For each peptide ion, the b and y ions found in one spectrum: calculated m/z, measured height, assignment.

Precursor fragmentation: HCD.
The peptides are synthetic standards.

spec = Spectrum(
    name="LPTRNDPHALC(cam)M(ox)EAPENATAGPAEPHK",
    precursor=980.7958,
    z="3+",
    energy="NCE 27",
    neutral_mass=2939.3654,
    ions=[(381.224, 313, "y3"), (501.759, 147, "b9(2+)"), (558.301, 125, "b10(2+)"), (659.823, 73, "y13(2+)"), (697.363, 1000, "b6"), (711.834, 116, "b12(2+)"), (735.378, 140, "y7"), (776.356, 273, "b13(2+)"), (806.416, 73, "y8"), (811.874, 495, "b14(2+)"), (907.463, 112, "y9"), (913.396, 64, "y17(2+)"), (931.474, 98, "b8"), (1002.512, 102, "b9"), (1067.986, 69, "b19(2+)"), (1092.543, 87, "y11"), (1115.596, 109, "b10"), (1122.512, 396, "y21(2+)"), (1216.060, 59, "b23(2+)"), (1280.581, 80, "b24(2+)"), (1318.639, 504, "y13"), (1389.676, 80, "y14")]
)

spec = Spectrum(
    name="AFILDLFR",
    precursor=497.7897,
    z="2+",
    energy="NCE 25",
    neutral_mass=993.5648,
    ions=[(175.119, 28, "y1"), (219.113, 669, "b2"), (322.187, 45, "y2"), (332.195, 264, "y5(2+)"), (332.197, 264, "b3"), (388.737, 131, "y6(2+)"), (435.271, 114, "y3"), (445.281, 22, "b4"), (462.271, 36, "y7(2+)"), (550.298, 539, "y4"), (560.308, 13, "b5"), (663.382, 1000, "y5"), (673.392, 5, "b6"), (776.466, 886, "y6"), (923.535, 19, "y7")]
)

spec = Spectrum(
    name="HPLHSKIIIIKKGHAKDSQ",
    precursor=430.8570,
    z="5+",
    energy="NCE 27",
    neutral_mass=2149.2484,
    ions=[(147.076, 779, "y1"), (234.108, 171, "y2"), (234.134, 46, "b6(3+)"), (235.119, 366, "b2"), (243.135, 479, "b4(2+)"), (286.651, 114, "b5(2+)"), (309.524, 154, "b8(3+)"), (343.167, 100, "y6(2+)"), (347.219, 113, "b9(3+)"), (348.203, 449, "b3"), (350.698, 358, "b6(2+)"), (371.212, 134, "y10(3+)"), (371.678, 59, "y7(2+)"), (407.240, 523, "b7(2+)"), (408.907, 155, "y11(3+)"), (435.725, 358, "y8(2+)"), (463.782, 858, "b8(2+)"), (470.310, 91, "b12(3+)"), (477.230, 184, "y4"), (484.296, 227, "y13(3+)"), (485.262, 298, "b4"), (489.317, 162, "b13(3+)"), (520.324, 731, "b9(2+)"), (535.003, 80, "b14(3+)"), (548.267, 288, "y5"), (556.005, 344, "y15(3+)"), (556.315, 1000, "y10(2+)"), (572.294, 91, "b5"), (601.691, 423, "y16(3+)"), (612.857, 530, "y11(2+)"), (669.399, 335, "y12(2+)"), (725.941, 168, "y13(2+)"), (742.348, 175, "y7"), (870.443, 164, "y8")]
)

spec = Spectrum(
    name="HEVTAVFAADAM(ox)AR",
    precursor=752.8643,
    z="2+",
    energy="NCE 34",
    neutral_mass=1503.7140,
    ions=[(175.119, 79, "y1"), (246.156, 33, "y2"), (267.109, 1000, "b2"), (366.177, 250, "b3"), (392.703, 8, "b7(2+)"), (428.222, 8, "b8(2+)"), (464.229, 151, "y4"), (467.225, 65, "b4"), (521.254, 19, "b10(2+)"), (538.262, 179, "b5"), (579.255, 26, "y5"), (637.330, 123, "b6"), (650.293, 56, "y6"), (684.335, 4, "y13(2+)"), (721.330, 121, "y7"), (784.399, 31, "b7"), (855.436, 18, "b8"), (868.398, 190, "y8"), (926.473, 6, "b9"), (967.467, 91, "y9"), (1038.504, 76, "y10"), (1041.500, 13, "b10"), (1112.537, 6, "b11"), (1139.551, 140, "y11"), (1238.620, 145, "y12"), (1367.662, 55, "y13")]
)

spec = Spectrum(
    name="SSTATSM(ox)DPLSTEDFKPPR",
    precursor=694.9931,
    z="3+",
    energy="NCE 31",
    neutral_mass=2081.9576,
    ions=[(175.071, 50, "b2"), (175.119, 131, "y1"), (272.172, 40, "y2"), (276.119, 51, "b3"), (322.698, 38, "y5(2+)"), (347.156, 40, "b4"), (369.224, 1000, "y3"), (495.256, 33, "y8(2+)"), (497.319, 139, "y4"), (538.772, 128, "y9(2+)"), (595.314, 99, "y10(2+)"), (643.841, 835, "y11(2+)"), (701.354, 427, "y12(2+)"), (759.415, 97, "y6"), (774.872, 190, "y13(2+)"), (818.388, 385, "y14(2+)"), (868.912, 423, "y15(2+)"), (888.457, 138, "y7"), (904.430, 156, "y16(2+)"), (954.954, 50, "y17(2+)"), (989.505, 175, "y8"), (1076.537, 277, "y9"), (1189.621, 34, "y10"), (1286.674, 249, "y11"), (1401.701, 42, "y12")]
)

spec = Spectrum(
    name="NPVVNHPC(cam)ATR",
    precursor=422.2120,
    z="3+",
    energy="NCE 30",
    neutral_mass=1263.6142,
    ions=[(175.119, 191, "y1"), (212.103, 59, "b2"), (276.167, 30, "y2"), (302.647, 945, "y5(2+)"), (311.171, 34, "b3"), (347.204, 149, "y3"), (371.177, 181, "y6(2+)"), (428.198, 529, "y7(2+)"), (477.732, 357, "y8(2+)"), (507.234, 384, "y4"), (527.267, 299, "y9(2+)"), (545.759, 21, "b10(2+)"), (575.793, 32, "y10(2+)"), (604.287, 1000, "y5"), (741.346, 126, "y6"), (855.389, 74, "y7")]
)

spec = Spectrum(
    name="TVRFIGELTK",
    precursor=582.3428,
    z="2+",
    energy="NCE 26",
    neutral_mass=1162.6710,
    ions=[(147.113, 626, "y1"), (201.123, 73, "b2"), (248.160, 687, "y2"), (361.245, 459, "y3"), (509.290, 243, "b9(2+)"), (547.309, 97, "y5"), (617.377, 114, "b5"), (660.393, 97, "y6"), (674.398, 87, "b6"), (803.441, 998, "b7"), (807.461, 87, "y7"), (916.525, 1000, "b8"), (1017.573, 866, "b9")]
)